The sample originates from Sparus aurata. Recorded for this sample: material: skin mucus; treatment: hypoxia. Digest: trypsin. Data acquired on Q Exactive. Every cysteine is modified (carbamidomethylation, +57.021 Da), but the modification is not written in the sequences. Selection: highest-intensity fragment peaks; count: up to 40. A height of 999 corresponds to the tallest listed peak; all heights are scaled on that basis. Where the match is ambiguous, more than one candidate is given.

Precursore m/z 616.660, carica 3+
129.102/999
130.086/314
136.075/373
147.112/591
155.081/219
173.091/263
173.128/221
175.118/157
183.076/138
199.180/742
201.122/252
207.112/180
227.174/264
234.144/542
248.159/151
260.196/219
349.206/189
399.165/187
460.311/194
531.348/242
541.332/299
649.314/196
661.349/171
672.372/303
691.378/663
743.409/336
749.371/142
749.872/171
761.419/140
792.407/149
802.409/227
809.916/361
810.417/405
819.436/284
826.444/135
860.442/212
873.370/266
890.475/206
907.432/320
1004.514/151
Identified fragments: y1 147.112, y2 260.196, y4 460.311, y5 531.348, y6 691.378, y7 819.436, y8 890.475, y9 1004.514, y16(2+) 860.442, b5 541.332, b6 672.372, b7 743.409, y1-18 129.102, y1-17 130.086, y7-17 802.409, b8-18 826.444
Best match: KLALDMATNAQCASLLK
Chance of being right: 0.99
Calculated mass: 1846.9645 Da | Explained intensity: 46% | Bond coverage: 12 of 16 | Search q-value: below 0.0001 | Source protein: Osteoclast-stimulating factor 1 (OSTF1, A0A671UW34) | Organism: Sparus aurata | Neutral mass: 1846.958 Da | Order not shown by the fragments: L2-D5, S14-L15